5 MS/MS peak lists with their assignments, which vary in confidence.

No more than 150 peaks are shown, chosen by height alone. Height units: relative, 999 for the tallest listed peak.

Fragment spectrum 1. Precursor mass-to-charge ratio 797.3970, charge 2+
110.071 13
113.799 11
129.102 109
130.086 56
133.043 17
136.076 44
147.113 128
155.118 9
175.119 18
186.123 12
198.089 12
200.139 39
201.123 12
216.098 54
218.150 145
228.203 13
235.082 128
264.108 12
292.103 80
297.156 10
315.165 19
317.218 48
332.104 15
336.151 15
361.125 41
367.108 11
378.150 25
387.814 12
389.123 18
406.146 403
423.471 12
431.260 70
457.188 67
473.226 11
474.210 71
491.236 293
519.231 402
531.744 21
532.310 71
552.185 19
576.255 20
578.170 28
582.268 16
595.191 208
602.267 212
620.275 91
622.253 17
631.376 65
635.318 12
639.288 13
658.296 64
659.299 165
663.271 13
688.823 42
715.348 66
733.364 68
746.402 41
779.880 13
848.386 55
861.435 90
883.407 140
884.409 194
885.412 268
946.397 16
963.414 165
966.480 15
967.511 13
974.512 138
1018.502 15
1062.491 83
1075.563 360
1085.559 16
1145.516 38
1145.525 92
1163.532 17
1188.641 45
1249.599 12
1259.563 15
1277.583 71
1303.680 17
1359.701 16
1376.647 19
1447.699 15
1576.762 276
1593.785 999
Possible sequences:
1. HN(-17.03)GNITLDDVTNVAK (prob. 75%)
2. anything else (prob. 25%)
Fragment assignments: parent at 1593.785; b(4) at 406.146; b(5) at 519.231; y(10) at 1075.563; a(5) at 491.236; b(6)-H2O at 602.267; b(9) at 963.414; y(2) at 218.150; y(9) at 974.512; y(1) at 147.113; b(2) at 235.082; y(1)-H2O at 129.102; b(11)-H2O at 1145.525; b(6) at 620.275; y(8) at 861.435; b(10) at 1062.491; b(3) at 292.103; y(5) at 532.310; b(12) at 1277.583; y(4) at 431.260; b(7) at 733.364; b(7)-H2O at 715.348; y(6) at 631.376; y(1)-NH3 at 130.086; b(8) at 848.386; internal TN at 216.098; y(3) at 317.218; y(11) at 1188.641; b(13)^2+ at 688.823; y(7) at 746.402; y(2)-H2O at 200.139; a(4) at 378.150; b(10)^2+ at 531.744; internal VTN at 315.165; b(13) at 1376.647; b(4)-NH3 at 389.123; b(11) at 1163.532; b(11)^2+ at 582.268; b(9)-NH3 at 946.397; y(13) at 1359.701; b(12)-H2O at 1259.563; Imm-H at 110.071; b(12)^2+ at 639.288; y(2)-NH3 at 201.123; internal TN-H2O at 198.089; a(3) at 264.108; internal VTN-H2O at 297.156

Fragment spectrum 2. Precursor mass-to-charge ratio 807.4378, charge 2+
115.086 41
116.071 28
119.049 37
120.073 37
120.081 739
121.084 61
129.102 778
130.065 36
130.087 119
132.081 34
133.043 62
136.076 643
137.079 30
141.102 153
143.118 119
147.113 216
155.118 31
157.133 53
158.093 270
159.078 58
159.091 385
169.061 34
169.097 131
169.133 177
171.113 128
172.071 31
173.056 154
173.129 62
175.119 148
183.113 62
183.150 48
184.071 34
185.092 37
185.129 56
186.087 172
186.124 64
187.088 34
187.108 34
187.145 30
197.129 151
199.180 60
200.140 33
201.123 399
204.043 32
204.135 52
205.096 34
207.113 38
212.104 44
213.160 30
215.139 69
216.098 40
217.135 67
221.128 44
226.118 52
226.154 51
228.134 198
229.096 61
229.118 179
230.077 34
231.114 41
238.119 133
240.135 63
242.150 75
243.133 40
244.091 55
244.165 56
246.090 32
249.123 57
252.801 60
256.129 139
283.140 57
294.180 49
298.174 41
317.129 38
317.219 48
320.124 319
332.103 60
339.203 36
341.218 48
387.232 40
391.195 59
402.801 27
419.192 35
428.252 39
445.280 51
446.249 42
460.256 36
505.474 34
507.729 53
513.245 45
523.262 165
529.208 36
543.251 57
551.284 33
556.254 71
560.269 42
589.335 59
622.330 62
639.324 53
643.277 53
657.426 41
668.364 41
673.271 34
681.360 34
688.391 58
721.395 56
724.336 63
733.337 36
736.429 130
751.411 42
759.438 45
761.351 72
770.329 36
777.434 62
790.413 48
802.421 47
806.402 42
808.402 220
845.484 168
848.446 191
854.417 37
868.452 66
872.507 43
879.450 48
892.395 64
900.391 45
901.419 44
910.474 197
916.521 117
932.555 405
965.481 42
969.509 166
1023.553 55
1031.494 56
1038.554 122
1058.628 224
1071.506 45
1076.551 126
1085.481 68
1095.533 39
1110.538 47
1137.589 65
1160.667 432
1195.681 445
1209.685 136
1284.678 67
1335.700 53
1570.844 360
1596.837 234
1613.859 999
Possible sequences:
1. (+43.01)-EFVHSVIEALNGKK (prob. 85%)
2. anything else (prob. 15%)
Mass error: +2.3 ppm
Backbone bonds with an ion: 8 of 13
Fragment assignments: parent at 1613.859; y(1)-H2O at 129.102; Imm-F at 120.081; y(11) at 1195.681; b(2) at 320.124; y(10) at 1058.628; y(1) at 147.113; b(1) at 173.056; y(1)-NH3 at 130.087; b(4) at 556.254; b(6)-H2O at 724.336; Imm-F iso1 at 121.084; a(3) at 391.195; y(11)-H2O^2+ at 589.335; b(5) at 643.277; y(7) at 759.438; y(8) at 872.507; y(8)-NH3^2+ at 428.252; b(3) at 419.192

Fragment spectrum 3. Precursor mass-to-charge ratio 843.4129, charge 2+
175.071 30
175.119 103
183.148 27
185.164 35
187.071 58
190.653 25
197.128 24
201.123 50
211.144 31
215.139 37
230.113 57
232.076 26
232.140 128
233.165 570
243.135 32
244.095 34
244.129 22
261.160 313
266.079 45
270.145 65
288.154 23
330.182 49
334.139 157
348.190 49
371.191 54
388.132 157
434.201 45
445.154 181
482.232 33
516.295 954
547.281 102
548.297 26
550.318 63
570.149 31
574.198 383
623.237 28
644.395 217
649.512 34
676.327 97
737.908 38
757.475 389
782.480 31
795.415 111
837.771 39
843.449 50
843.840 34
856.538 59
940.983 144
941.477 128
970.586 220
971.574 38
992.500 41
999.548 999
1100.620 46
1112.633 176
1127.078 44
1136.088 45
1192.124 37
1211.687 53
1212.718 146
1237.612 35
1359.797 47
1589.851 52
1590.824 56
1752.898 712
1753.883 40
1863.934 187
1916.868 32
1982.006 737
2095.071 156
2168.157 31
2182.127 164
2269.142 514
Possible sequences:
1. C(+39.99)PFGELPLLEISDGR (prob. 70%)
2. anything else (prob. 30%)
Fragment assignments: y(9) at 999.548; b(5) at 574.198; b(4) at 445.154; y(10) at 1112.633; internal FGE at 334.139; b(3) at 388.132; y(2) at 232.140; y(1) at 175.119; y(5) at 547.281; y(6) at 676.327; y(4) at 434.201; b(9)-H2O at 992.500

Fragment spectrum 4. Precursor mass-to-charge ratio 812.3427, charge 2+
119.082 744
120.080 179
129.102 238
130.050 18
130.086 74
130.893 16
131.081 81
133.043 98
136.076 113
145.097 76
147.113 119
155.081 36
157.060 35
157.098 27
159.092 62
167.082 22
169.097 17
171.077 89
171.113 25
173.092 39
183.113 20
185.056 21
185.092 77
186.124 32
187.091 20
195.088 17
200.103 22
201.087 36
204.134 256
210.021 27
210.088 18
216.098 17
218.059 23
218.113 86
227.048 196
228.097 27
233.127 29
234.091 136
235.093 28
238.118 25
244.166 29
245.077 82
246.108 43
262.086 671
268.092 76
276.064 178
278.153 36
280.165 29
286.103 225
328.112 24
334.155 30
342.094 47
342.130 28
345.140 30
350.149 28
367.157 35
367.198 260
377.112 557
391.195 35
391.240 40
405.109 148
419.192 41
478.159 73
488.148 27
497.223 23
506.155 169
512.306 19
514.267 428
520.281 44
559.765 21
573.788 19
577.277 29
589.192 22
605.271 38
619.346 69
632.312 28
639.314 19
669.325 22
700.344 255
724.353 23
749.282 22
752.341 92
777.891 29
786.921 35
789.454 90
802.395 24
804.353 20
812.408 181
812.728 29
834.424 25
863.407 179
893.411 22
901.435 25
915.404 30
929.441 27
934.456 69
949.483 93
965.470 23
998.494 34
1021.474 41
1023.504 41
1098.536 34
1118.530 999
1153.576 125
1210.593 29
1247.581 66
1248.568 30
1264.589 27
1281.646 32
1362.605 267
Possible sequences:
1. TC(+57.02)DEPSAYWFYGK (prob. 75%)
2. anything else (prob. 25%)
Fragment assignments: y(9) at 1118.530; b(2) at 262.086; b(3) at 377.112; y(4) at 514.267; y(11) at 1362.605; y(3) at 367.198; y(2) at 204.134; y(5) at 700.344; y(1)-H2O at 129.102; Imm-F at 120.080; y(6) at 863.407; internal C(+57.02)D at 276.064; b(4) at 506.155; internal C(+57.02)DE at 405.109; a(2) at 234.091; y(1) at 147.113; Imm-Y at 136.076; Imm-C(cam) at 133.043; internal PSAYWF at 752.341; internal DE at 245.077; internal PS at 185.092; y(1)-NH3 at 130.086; a(4) at 478.159; y(7) at 934.456; y(10) at 1247.581; Imm-W at 159.092; internal PSAY at 419.192; y(8) at 1021.474; internal PSAYW at 605.271; y(2)-H2O at 186.124; internal WF at 334.155; a(2) iso1 at 235.093; internal YW at 350.149; internal DEP at 342.130; internal PS-CO at 157.098; b(4)-H2O at 488.148; internal PS-H2O at 167.082; y(9)^2+ at 559.765

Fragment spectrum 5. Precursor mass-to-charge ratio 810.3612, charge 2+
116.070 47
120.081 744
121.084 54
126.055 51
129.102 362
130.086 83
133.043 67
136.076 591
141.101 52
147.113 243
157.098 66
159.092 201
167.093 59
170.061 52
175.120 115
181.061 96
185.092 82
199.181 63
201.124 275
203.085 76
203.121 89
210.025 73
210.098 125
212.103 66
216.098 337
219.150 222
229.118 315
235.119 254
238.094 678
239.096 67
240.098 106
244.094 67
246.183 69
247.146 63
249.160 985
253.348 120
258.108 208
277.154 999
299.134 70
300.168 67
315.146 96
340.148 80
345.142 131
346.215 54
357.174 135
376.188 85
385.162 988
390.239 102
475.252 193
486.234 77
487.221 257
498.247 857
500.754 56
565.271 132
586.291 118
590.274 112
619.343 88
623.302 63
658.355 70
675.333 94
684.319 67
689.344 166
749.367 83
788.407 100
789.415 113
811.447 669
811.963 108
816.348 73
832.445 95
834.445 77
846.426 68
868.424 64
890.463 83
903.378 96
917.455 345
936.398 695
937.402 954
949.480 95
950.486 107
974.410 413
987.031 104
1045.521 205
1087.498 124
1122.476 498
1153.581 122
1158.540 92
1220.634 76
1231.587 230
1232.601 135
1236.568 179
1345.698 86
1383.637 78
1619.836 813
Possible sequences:
1. (+43.01)-GHFLWPGFGENC(+57.02)R (prob. 30%)
2. anything else (prob. 70%)
Fragment assignments: b(3) at 385.162; b(4) at 498.247; Imm-F at 120.081; y(8) at 936.398; b(2) at 238.094; y(9) at 1122.476; Imm-W at 159.092; a(3) at 357.174; a(2) at 210.098; y(1) at 175.120; Imm-C(cam) at 133.043; b(2) iso1 at 239.096; b(5) at 684.319; Imm-F iso1 at 121.084

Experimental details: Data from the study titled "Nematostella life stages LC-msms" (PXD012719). The sample originates from Nematostella vectensis. Digestion: trypsin. Acquisition instrument: Q Exactive. The peak lists were processed by MaxQuant, which moves fragments of known charge to their 1+ m/z.